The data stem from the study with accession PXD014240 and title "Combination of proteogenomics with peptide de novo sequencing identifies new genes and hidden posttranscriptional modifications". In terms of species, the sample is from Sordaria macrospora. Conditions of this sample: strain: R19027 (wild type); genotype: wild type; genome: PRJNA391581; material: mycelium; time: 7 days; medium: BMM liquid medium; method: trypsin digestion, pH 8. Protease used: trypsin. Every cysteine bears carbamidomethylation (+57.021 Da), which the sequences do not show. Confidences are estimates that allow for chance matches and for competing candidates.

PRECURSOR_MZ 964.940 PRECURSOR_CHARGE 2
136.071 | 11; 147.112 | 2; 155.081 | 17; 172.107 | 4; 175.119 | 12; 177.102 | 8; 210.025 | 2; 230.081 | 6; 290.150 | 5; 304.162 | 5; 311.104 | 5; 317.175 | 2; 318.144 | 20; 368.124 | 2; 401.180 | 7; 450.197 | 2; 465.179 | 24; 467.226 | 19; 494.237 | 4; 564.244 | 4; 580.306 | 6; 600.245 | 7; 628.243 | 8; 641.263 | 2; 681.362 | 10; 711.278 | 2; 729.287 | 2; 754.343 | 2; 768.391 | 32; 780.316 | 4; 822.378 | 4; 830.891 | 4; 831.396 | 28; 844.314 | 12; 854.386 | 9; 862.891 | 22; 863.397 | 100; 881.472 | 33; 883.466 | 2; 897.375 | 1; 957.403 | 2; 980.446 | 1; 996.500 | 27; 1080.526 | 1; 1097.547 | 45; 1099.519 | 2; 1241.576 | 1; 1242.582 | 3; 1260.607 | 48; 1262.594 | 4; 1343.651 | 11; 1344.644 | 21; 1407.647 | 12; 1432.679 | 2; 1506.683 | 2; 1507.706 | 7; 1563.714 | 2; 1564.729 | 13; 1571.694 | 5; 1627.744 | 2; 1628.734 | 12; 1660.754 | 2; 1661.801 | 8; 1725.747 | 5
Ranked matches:
- GFPGYM(+15.99)YTDLSTIYER, near certain, 99%
Modified residues: oxidation on M6
Elemental formula: C88H125N19O28S
Theoretical neutral mass: 1927.8662 Da
Taxon: Sordaria macrospora
Order not fixed by the main ion series: G1-F2, G4-Y5
Identified fragments: 175.119: y1, 304.162: y2, 467.226: y3, 580.306: y4, 681.362: y5, 768.391: y6, 881.472: y7, 996.500: y8, 1097.547: y9, 1260.607: y10, 1407.647: y11, 1627.744: y13, 862.891: y14++, 450.197: y3-NH3, 1080.526: y9-NH3, 1343.651: y11-CH4SO, 830.891: y14-CH4SO++, 854.386: y14-NH3++, 177.102: a2, 155.081: int. PG, 311.104: int. YM(+15.99), 318.144: int. PGY, 465.179: int. PGYM(+15.99), 628.243: int. PGYM(+15.99)Y, 729.287: int. PGYM(+15.99)YT